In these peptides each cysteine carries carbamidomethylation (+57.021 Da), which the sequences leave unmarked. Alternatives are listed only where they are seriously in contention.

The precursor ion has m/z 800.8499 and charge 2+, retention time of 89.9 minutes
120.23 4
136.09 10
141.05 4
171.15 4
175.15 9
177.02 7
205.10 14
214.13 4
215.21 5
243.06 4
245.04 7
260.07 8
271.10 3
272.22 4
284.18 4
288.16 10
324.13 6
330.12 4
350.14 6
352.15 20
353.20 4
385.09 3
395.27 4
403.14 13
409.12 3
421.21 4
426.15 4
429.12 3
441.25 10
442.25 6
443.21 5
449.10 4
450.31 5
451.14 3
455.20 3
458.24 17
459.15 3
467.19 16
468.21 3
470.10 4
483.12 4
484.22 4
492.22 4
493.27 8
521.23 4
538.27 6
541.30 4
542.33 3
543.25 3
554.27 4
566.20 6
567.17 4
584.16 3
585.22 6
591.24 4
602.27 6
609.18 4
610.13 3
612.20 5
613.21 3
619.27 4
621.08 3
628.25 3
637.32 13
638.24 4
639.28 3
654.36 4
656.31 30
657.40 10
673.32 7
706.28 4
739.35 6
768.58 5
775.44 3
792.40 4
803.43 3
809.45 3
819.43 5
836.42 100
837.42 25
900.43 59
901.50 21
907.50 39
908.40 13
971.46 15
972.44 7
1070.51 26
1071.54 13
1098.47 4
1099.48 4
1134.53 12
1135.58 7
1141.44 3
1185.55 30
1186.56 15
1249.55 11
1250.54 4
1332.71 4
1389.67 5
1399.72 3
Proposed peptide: M[+15.9949]GFDYAPM[+15.9949]PTPWR (leaning); or MGYDYAPM[+15.9949]PTPWR (doubtful)
More than one sequence is compatible with the scan.
Precursor neutral mass: 1599.685 Da
Explained peaks for the first candidate:
mz,ion
136.09,imm. Y
175.15,y(1)
177.02,a(2)
205.10,b(2)
324.13,a(3)
352.15,b(3)
353.20,b(3) isotope
441.25,y(3)-NH3
449.10,b(4)-H2O
458.24,y(3)
459.15,y(3) isotope
467.19,b(4)
468.21,b(4) isotope
541.30,y(4)-H2O
602.27,a(5)
612.20,b(5)-H2O
656.31,y(5)
657.40,y(5) isotope
803.43,y(6)
900.43,y(7)
901.50,y(7) isotope
971.46,y(8)
972.44,y(8) isotope
1134.53,y(9)
1135.58,y(9) isotope
1249.55,y(10)
1250.54,y(10) isotope

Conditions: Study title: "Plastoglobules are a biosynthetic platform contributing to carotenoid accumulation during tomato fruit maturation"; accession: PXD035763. Organism of origin: Solanum lycopersicum. Sample conditions: strain: Micro-Tom; material: fruit plastoglobules. The digest was prepared with trypsin. Mass spectrometer used: Orbitrap Exploris 480. Expect fragment mass errors of up to 0.5 m/z.